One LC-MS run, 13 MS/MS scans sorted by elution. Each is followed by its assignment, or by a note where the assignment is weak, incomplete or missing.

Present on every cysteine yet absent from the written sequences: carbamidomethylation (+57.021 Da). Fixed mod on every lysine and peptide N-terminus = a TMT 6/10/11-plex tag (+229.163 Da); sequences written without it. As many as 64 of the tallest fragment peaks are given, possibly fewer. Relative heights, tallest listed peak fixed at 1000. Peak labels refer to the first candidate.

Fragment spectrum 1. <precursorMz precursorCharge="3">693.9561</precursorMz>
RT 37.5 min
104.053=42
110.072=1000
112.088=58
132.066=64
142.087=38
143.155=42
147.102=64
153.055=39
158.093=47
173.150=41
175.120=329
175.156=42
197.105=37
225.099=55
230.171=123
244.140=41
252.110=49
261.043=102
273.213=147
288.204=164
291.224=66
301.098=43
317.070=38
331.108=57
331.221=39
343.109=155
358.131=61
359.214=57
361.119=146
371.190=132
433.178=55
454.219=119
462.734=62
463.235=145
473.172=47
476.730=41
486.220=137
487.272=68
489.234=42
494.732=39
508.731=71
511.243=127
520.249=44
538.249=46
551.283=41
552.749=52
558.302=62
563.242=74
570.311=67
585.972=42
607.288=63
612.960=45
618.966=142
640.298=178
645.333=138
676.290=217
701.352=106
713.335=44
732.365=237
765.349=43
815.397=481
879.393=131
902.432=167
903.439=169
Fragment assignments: 110.07 = imm. H; 815.40 = b5-CH4SO+; 175.12 = y1+; 732.37 = y8-H3PO4+; 288.20 = y2+; 645.33 = y7-H3PO4+; 879.39 = b5+; 230.17 = whole tag; 701.35 = b4-CH4SO+; 508.73 = b6++; 487.27 = b2+; 570.31 = b3-CH4SO+; 558.30 = y6-H3PO4+; 112.09 = imm. R-NH3; 359.21 = b1+; 158.09 = y1-NH3+; 765.35 = b4+; 104.05 = imm. M; 331.22 = a1+
Candidate sequences: {"EQM[+15.9949]MNHSM[+15.9949]SSGSGS[+79.9663]LR": 0.55, "EQM[+15.9949]MNHSM[+15.9949]SSGS[+79.9663]GSLR": 0.35, "EQM[+15.9949]MNHSM[+15.9949]SS[+79.9663]GSGSLR": 0.05}
The doubt is over which residue is modified.
Source protein: Disks large homolog 2 (Dlg2, Q91XM9) | Organism: Mus musculus

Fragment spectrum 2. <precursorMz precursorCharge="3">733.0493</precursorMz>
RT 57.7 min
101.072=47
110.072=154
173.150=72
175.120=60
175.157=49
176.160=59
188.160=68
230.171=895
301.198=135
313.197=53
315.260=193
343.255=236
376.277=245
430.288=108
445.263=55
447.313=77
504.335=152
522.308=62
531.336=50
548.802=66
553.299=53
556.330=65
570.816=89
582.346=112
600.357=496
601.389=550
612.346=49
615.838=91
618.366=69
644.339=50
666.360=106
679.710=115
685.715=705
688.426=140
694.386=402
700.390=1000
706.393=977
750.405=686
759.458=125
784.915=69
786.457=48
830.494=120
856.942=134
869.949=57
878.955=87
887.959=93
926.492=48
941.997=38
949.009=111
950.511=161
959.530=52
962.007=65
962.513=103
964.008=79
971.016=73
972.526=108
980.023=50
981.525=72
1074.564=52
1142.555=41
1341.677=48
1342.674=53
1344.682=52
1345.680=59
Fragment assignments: 700.39 = prec-H3PO4+++; 230.17 = whole tag; 750.41 = y13++; 601.39 = y4+; 600.36 = b4-H3PO4+; 376.28 = y1+; 343.26 = b1+; 315.26 = a1+; 504.34 = y3+; 688.43 = y5+; 301.20 = y4++; 759.46 = y6+; 830.49 = y7+; 430.29 = b2+; 666.36 = y11++; 615.84 = y10++; 570.82 = b9-H3PO4++; 878.96 = y16-H3PO4++; 447.31 = y2+; 784.92 = y14-H3PO4++; 959.53 = y8+; 1074.56 = y9+; 531.34 = b3+
Candidate sequences: {"LSTS[+79.9663]PATRDEAASPGAK": 0.95}
PTMs: phosphorylation on S4 | Molecular formula: C84[13C]8H156N23[15N]2O34P | Share of listed intensity explained: 54% | Cleavages seen: 15 of 16 | Source protein: Transcription factor 20 (Tcf20, Q9EPQ8) | Organism: Mus musculus

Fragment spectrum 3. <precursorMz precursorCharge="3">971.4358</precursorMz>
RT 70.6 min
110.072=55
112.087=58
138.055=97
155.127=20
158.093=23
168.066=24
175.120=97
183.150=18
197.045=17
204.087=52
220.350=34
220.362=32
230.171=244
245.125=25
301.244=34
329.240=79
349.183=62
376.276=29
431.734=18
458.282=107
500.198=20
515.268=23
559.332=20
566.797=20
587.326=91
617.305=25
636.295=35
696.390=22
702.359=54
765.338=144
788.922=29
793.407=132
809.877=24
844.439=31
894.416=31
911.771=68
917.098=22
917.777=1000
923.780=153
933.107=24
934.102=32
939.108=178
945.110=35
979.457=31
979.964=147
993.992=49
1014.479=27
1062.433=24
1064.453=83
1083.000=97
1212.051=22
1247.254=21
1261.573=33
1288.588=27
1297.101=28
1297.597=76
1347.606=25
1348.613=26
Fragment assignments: 230.17 = whole tag; 765.34 = y7+; 793.41 = b5-H3PO4+; 458.28 = b2+; 175.12 = y1+; 587.33 = b3+; 1064.45 = y10+; 329.24 = b1+; 349.18 = y3+; 112.09 = imm. R-NH3; 110.07 = imm. H; 702.36 = b10-H3PO4++; 636.30 = y6+; 301.24 = a1+; 1348.61 = y13-CH4SO+ isotope; 245.13 = y2-NH3+; 1347.61 = y13-CH4SO+; 158.09 = y1-NH3+; 559.33 = a3+; 500.20 = int. PSDEA; 566.80 = b8-H3PO4++
Candidate sequences: {"VEEHS[+79.9663]PLERDSLM[+15.9949]PSDEASESSR": 0.98}
PTMs: phosphorylation on S5 and oxidation on M13 | Molecular formula: C112[13C]4H188N32[15N]O50PS | Share of listed intensity explained: 35% | Cleavages seen: 8 of 22 | Source protein: Voltage-dependent L-type calcium channel subunit beta-3 (Cacnb3, P54285) | Organism: Mus musculus

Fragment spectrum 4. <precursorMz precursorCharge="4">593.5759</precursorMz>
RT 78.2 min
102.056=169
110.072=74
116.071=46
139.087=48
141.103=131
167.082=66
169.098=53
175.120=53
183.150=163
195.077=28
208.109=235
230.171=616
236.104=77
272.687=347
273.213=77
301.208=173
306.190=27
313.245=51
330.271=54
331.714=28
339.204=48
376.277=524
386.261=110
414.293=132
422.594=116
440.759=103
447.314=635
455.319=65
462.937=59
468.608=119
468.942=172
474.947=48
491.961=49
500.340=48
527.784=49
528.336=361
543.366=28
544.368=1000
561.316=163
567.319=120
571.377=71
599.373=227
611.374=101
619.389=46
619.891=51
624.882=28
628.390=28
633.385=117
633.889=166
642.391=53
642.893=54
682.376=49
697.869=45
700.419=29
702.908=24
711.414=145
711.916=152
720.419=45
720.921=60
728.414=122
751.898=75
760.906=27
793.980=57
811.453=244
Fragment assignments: 544.37 = y3+; 447.31 = y2+; 230.17 = whole tag; 376.28 = y1+; 528.34 = b3+; 272.69 = y3++; 811.45 = b6-H3PO4+; 599.37 = b4+; 301.21 = b1+; 102.06 = imm. E; 633.89 = b8-H3PO4++ isotope; 414.29 = b2+; 141.10 = int. PA-CO; 728.41 = b5+; 633.39 = b8-H3PO4++; 273.21 = a1+; 571.38 = a4+; 455.32 = int. PK; 169.10 = int. PA; 682.38 = b8++; 500.34 = a3+; 700.42 = a5+
Candidate sequences: {"ALNAET[+79.9663]PKSS[+79.9663]PLPAK": 0.80, "ALNAET[+79.9663]PKS[+79.9663]SPLPAK": 0.10}
The doubt is over which residue is modified.
Source protein: 7SK snRNA methylphosphate capping enzyme (Mepce, Q8K3A9) | Organism: Mus musculus

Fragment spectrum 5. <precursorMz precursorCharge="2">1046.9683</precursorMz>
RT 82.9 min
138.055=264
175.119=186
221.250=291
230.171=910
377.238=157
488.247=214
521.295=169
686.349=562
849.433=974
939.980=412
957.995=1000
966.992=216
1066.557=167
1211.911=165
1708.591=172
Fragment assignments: 849.43 = b7-H3PO4+; 230.17 = whole tag; 686.35 = y6+; 488.25 = y4+; 175.12 = y1+; 521.30 = b3+; 377.24 = b1+
Candidate sequences: {"FGSTGST[+79.9663]PPVS[+79.9663]PTPSER": 0.40, "FGSTGS[+79.9663]TPPVS[+79.9663]PTPSER": 0.20, "FGST[+79.9663]GSTPPVS[+79.9663]PTPSER": 0.15, "something unlisted": 0.25}
The doubt is over which residue is modified.

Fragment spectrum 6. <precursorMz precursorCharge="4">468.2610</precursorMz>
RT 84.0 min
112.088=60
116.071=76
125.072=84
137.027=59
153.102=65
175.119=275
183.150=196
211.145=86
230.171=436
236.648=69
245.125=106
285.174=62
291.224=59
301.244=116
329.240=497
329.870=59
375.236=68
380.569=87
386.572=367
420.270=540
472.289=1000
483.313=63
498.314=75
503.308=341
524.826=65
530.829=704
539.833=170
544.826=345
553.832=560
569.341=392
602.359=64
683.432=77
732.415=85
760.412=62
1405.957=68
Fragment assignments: 472.29 = y4+; 553.83 = b9-H3PO4++; 420.27 = b6++; 329.24 = b1+; 230.17 = whole tag; 569.34 = y5+; 503.31 = b8-H3PO4++; 175.12 = y1+; 183.15 = int. PL-CO; 301.24 = a1+; 245.13 = y2-NH3+; 211.15 = int. PL; 683.43 = b5+; 236.65 = y4++; 375.24 = y3+; 602.36 = b10-H3PO4++; 483.31 = b3+; 285.17 = y5++; 112.09 = imm. R-NH3
Candidate sequences: {"VPGSLRPS[+79.9663]TPPPLSR": 0.75, "VPGSLRPST[+79.9663]PPPLSR": 0.20}
The doubt is over which residue is modified.

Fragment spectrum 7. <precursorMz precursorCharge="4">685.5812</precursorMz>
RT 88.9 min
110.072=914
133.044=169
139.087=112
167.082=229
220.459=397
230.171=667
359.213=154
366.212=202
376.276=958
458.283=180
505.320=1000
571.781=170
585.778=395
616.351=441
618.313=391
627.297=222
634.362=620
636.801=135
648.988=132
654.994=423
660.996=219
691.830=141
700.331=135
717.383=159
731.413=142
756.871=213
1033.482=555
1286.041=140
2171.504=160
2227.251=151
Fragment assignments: 505.32 = y2+; 376.28 = y1+; 110.07 = imm. H; 230.17 = whole tag; 634.36 = y3+; 1033.48 = b8+; 616.35 = y3-H2O+; 585.78 = b9++; 618.31 = b3+; 627.30 = b10-H2O++; 756.87 = b12++; 366.21 = y4++; 458.28 = b2+; 133.04 = imm. C(cam); 717.38 = b4+; 359.21 = b1+; 731.41 = y4+; 700.33 = b11++
Candidate sequences: {"EVCVSGGDHTQLTDLS[+79.9663]PEEK": 0.90, "EVCVSGGDHTQLT[+79.9663]DLSPEEK": 0.10}
The doubt is over which residue is modified.
PTMs: phosphorylation on S16 | Molecular formula: C106[13C]8H186N27[15N]2O44PS | Share of listed intensity explained: 76% | Cleavages seen: 12 of 19 | Source protein: A-kinase anchor protein 12 (Akap12, Q9WTQ5) | Organism: Mus musculus

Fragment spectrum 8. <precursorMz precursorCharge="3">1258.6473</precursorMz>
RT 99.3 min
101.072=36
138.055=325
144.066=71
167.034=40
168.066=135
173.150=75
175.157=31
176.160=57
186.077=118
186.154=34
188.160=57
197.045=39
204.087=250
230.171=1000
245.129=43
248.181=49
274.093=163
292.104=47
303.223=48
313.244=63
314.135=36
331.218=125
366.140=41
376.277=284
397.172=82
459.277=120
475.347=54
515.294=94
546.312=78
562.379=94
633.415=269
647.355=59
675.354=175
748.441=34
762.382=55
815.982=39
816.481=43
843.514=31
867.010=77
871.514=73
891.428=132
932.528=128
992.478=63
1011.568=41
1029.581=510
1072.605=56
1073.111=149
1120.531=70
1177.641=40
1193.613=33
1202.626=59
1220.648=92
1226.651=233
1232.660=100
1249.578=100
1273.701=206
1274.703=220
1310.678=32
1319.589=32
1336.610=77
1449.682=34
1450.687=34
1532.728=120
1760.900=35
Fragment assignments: 230.17 = whole tag; 1029.58 = y8+; 376.28 = y1+; 633.42 = y4+; 1274.70 = y10+ isotope; 1273.70 = y10+; 675.35 = b4+; 891.43 = b6+; 932.53 = y7+; 331.22 = b1+; 1532.73 = b12-H3PO4+; 459.28 = b2+; 1249.58 = b9+; 515.29 = y8++; 562.38 = y3+; 397.17 = int. PPSD; 546.31 = b3+; 1336.61 = b10+; 871.51 = int. PSEVTK; 1120.53 = b8+; 992.48 = b7+; 647.36 = a4+; 1072.61 = y16++; 762.38 = b5+; 475.35 = y2+; 303.22 = a1+; 816.48 = y11++ isotope; 245.13 = int. PF; 1011.57 = y8-H2O+; 815.98 = y11++; 101.07 = imm. Q; 314.14 = int. PSE; 1450.69 = b11+ isotope; 748.44 = y5+; 1449.68 = b11+; 1319.59 = b10-NH3+
Candidate sequences: {"TQSESETQESLT[+79.9663]PSEVTKPFPPSDASVK": 0.98}
PTMs: phosphorylation on T12 | Molecular formula: C152[13C]12H265N35[15N]3O60P | Share of listed intensity explained: 65% | Cleavages seen: 21 of 27 | Source protein: Ankyrin-2 (Ank2, Q8C8R3) | Organism: Mus musculus

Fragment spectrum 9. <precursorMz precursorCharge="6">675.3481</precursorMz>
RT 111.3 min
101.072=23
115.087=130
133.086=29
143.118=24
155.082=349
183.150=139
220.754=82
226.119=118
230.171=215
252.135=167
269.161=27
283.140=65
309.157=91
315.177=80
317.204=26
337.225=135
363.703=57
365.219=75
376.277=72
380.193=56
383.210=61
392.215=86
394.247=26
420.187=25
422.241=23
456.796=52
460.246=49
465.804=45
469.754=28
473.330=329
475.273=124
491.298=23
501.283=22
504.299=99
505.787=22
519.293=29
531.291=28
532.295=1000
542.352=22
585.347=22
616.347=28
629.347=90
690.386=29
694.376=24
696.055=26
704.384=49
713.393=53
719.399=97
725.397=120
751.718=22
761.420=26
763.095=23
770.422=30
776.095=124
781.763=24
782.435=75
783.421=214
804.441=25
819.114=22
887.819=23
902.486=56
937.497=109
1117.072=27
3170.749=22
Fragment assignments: 532.30 = b4+; 473.33 = y2+; 230.17 = whole tag; 783.42 = b7+; 252.14 = int. GPP; 475.27 = b3+; 937.50 = b9+; 504.30 = a4+; 309.16 = int. GGPP; 629.35 = b5+; 365.22 = int. PGPL; 376.28 = y1+; 283.14 = int. GPQ; 380.19 = int. PGPQ; 456.80 = y6-H3PO4++; 519.29 = int. PGPGPL; 317.20 = b1+; 101.07 = imm. Q; 585.35 = y9-H3PO4++; 505.79 = y6++; 542.35 = y3-H3PO4+
Candidate sequences: {"STGGPPGPGPLPGPQGLSSSSGS[+79.9663]RELLGAELRTS[+79.9663]PK": 0.20, "STGGPPGPGPLPGPQGLS[+79.9663]SSSGSRELLGAELRTS[+79.9663]PK": 0.15, "STGGPPGPGPLPGPQGLSSS[+79.9663]SGSRELLGAELRTS[+79.9663]PK": 0.15, "STGGPPGPGPLPGPQGLSS[+79.9663]SSGSRELLGAELRTS[+79.9663]PK": 0.15, "something unlisted": 0.35}
The doubt is over which residue is modified.

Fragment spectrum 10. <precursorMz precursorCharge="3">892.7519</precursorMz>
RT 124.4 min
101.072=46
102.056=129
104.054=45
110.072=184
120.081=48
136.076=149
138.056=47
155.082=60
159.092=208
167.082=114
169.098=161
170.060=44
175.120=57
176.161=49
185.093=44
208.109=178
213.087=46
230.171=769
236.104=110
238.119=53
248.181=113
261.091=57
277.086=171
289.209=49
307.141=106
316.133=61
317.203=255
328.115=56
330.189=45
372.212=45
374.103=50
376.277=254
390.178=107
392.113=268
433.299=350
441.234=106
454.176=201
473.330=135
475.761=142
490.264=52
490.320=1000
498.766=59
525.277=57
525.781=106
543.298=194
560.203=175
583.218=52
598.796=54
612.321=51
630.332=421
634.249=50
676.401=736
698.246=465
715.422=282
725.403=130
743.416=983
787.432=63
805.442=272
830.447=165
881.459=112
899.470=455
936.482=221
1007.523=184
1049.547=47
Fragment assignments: 490.32 = y3+; 743.42 = b5+; 230.17 = whole tag; 676.40 = y4+; 899.47 = b7-H3PO4+; 630.33 = b4+; 433.30 = y2+; 715.42 = a5+; 805.44 = y5+; 392.11 = int. M[+15.9949]ED; 317.20 = b1+; 376.28 = y1+; 936.48 = y6+; 159.09 = imm. W; 543.30 = b3+; 1007.52 = y7+; 560.20 = int. PAM[+15.9949]ED; 277.09 = int. M[+15.9949]E; 830.45 = b6+; 169.10 = int. PA; 725.40 = b5-H2O+; 102.06 = imm. E; 787.43 = y5-H2O+; 316.13 = int. EW; 261.09 = int. ME; 612.32 = b4-H2O+; 374.10 = int. M[+15.9949]ED-H2O; 289.21 = a1+; 330.19 = y4-NH3++; 104.05 = imm. M
Candidate sequences: {"SPESLSS[+79.9663]PAM[+15.9949]EDLAMEWGGK": 0.98}
PTMs: phosphorylation on S7 and oxidation on M10 | Molecular formula: C106[13C]8H181N24[15N]2O41PS2 | Share of listed intensity explained: 71% | Cleavages seen: 12 of 19 | Source protein: Microtubule-associated protein 1A (Map1a, Q9QYR6) | Organism: Mus musculus

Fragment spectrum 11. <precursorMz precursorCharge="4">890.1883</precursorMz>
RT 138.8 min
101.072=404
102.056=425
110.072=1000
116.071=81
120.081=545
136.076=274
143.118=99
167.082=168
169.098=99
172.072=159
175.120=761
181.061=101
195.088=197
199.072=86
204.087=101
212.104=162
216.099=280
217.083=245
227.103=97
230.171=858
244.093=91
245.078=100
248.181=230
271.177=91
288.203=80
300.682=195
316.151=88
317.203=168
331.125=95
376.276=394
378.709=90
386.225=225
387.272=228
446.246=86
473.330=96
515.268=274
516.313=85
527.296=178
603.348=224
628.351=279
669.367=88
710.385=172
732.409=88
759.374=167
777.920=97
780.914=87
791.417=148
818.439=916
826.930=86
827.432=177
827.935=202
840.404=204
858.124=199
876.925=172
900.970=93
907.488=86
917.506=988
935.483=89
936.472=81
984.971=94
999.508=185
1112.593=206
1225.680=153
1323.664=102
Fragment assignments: 110.07 = imm. H; 917.51 = y8+; 818.44 = y7+; 230.17 = whole tag; 175.12 = y1+; 120.08 = imm. F; 102.06 = imm. E; 101.07 = imm. Q; 216.10 = int. SQ; 628.35 = b4-H3PO4+; 136.08 = imm. Y; 515.27 = b3-H3PO4+; 217.08 = int. SE; 387.27 = y3+; 603.35 = y5+; 840.40 = b12++; 195.09 = int. HG; 317.20 = b1+; 172.07 = int. NG; 791.42 = b12-H3PO4++; 245.08 = int. DE; 331.13 = int. SQD; 271.18 = y2-NH3+; 244.09 = int. QD; 316.15 = int. SEV; 199.07 = int. SE-H2O; 826.93 = b13-H3PO4++; 446.25 = b2+; 516.31 = y4+; 288.20 = y2+
Candidate sequences: {"SES[+79.9663]LQQNLLHGYAFSQDENGIVSQSEVIR": 0.90}
PTMs: phosphorylation on S3 | Molecular formula: C147[13C]4H239N41[15N]O55P | Share of listed intensity explained: 66% | Cleavages seen: 10 of 28 | Source protein: Phospholipid-transporting ATPase IA (Atp8a1, P70704) | Organism: Mus musculus

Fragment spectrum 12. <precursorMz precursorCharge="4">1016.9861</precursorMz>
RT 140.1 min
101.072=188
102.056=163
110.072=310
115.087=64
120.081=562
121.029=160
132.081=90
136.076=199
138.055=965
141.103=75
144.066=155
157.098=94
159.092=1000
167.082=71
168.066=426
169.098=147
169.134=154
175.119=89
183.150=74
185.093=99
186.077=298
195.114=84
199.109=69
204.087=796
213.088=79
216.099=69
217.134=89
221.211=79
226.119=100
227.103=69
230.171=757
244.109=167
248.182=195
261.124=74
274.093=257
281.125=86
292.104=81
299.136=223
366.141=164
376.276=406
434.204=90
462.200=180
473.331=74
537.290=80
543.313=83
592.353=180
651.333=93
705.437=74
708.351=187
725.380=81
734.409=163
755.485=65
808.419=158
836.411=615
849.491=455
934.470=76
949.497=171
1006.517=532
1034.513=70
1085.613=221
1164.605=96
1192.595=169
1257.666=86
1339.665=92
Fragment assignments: 159.09 = imm. W; 230.17 = whole tag; 836.41 = b6+; 120.08 = imm. F; 1006.52 = b8+; 849.49 = y6+; 376.28 = y1+; 110.07 = imm. H; 299.14 = int. PSN; 1085.61 = y8+; 136.08 = imm. Y; 101.07 = imm. Q; 708.35 = b5+; 462.20 = int. PSNY; 592.35 = y3+; 949.50 = b7+; 1192.60 = b9+; 244.11 = int. GW; 102.06 = imm. E; 734.41 = y12++; 808.42 = a6+; 185.09 = int. PS; 1164.61 = a9+; 157.10 = int. VG; 651.33 = b4+; 1339.67 = b10+; 281.13 = int. PSN-H2O; 1257.67 = y10+; 543.31 = y8++; 537.29 = b3+; 705.44 = y4+; 167.08 = int. PS-H2O; 1034.51 = y18-H3PO4++
Candidate sequences: {"GSYNGQIGWFPSNYVTEEGDS[+79.9663]PLGDHVGSLSEK": 0.70, "GSYNGQIGWFPSNYVT[+79.9663]EEGDSPLGDHVGSLSEK": 0.10, "GSYNGQIGWFPSNY[+79.9663]VTEEGDSPLGDHVGSLSEK": 0.10, "GSYNGQIGWFPS[+79.9663]NYVTEEGDSPLGDHVGSLSEK": 0.10}
The doubt is over which residue is modified.
Source protein: SH2/SH3 adapter protein Nck1 (Nck1, Q99M51) | Organism: Mus musculus

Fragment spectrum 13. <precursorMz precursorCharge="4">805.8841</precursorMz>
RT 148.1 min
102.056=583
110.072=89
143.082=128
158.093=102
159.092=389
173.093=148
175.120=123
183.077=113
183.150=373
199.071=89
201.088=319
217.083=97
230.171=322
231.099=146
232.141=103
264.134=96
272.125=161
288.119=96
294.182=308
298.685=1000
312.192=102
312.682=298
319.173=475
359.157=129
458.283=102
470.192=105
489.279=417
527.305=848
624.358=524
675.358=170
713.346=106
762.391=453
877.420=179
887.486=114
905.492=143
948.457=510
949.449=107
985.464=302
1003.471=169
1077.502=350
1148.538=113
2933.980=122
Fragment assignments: 527.31 = b3-H3PO4+; 102.06 = imm. E; 624.36 = b4-H3PO4+; 948.46 = y9+; 319.17 = y3+; 762.39 = y7+; 489.28 = y5+; 159.09 = imm. W; 1077.50 = y10+; 230.17 = whole tag; 201.09 = int. EA; 294.18 = int. PIT-H2O; 985.46 = b7-H2O+; 877.42 = y8+; 675.36 = y6+; 1003.47 = b7+; 272.13 = int. EAA; 173.09 = int. EA-CO; 231.10 = int. TE; 905.49 = b7-H3PO4+; 359.16 = int. ASEA; 143.08 = int. AA; 175.12 = y1+; 1148.54 = y11+; 183.08 = int. EA-H2O; 232.14 = y2+; 312.19 = int. PIT; 458.28 = b2+; 158.09 = y1-NH3+; 217.08 = int. SE; 288.12 = int. EAS; 199.07 = int. SE-H2O
Candidate sequences: {"LDS[+79.9663]PPPSPITEASEAAEAAEADSWAVSGR": 0.99}
PTMs: phosphorylation on S3 | Molecular formula: C132[13C]4H212N34[15N]O53P | Share of listed intensity explained: 77% | Cleavages seen: 12 of 28 | Source protein: 182 kDa tankyrase-1-binding protein (Tnks1bp1, P58871) | Organism: Mus musculus

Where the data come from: The sample material stems from Mus musculus. Recorded for this sample: method: TMT labelled, phosphopeptide enrichment, LC-MS/MS. Enzyme used for proteolysis: trypsin. MS2 fragmentation method: HCD.